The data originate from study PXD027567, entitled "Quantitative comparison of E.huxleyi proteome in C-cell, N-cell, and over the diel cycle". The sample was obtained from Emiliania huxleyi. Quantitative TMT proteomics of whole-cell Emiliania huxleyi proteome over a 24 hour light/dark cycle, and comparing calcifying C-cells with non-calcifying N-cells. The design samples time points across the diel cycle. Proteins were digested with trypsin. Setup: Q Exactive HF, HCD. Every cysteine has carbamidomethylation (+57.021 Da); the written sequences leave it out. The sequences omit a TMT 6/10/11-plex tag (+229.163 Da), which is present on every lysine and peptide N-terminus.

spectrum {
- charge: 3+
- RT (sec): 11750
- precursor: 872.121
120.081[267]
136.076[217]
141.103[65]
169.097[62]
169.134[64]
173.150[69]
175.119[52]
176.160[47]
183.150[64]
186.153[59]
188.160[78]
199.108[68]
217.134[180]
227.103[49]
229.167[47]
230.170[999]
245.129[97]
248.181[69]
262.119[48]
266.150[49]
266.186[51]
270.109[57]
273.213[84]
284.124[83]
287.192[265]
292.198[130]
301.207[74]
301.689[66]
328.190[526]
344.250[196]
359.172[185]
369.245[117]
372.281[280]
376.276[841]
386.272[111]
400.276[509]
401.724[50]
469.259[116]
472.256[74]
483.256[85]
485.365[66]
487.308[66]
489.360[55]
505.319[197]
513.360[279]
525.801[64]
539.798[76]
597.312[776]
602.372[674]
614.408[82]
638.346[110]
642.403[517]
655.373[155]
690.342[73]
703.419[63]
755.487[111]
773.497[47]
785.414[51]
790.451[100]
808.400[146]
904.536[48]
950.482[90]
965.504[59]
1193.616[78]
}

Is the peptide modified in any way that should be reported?
None.

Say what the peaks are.
* 230.170 = cleaved tag
* 376.276 = y1
* 597.312 = b8^2
* 602.372 = y3
* 328.190 = b4^2
* 120.081 = imm(F)
* 136.076 = imm(Y)
* 505.319 = y2
* 359.172 = int(PFN)
* 217.134 = int(PF-CO)
* 655.373 = b4
* 386.272 = b1
* 638.346 = b4-NH3
* 790.451 = y5
* 245.129 = int(PF)
* 950.482 = y6
* 483.256 = b6^2
* 1193.616 = b8
* 539.798 = b7^2
* 472.256 = int(PFNL)
* 199.108 = int(TP)
* 301.689 = y3^2
* 487.308 = y2-H2O
* 703.419 = y4
* 965.504 = b6
* 270.109 = int(PGD)
* 785.414 = b5-NH3
* 401.724 = b5^2
* 227.103 = int(PE)
* 262.119 = int(FN)

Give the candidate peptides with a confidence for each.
{"RPGDFYLDPFNLCSTPEK": "near certain, 99%"}

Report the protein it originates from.
Light harvesting protein (EHUX00137_LOCUS22786, A0A7S3WIW7), residues 156 to 173.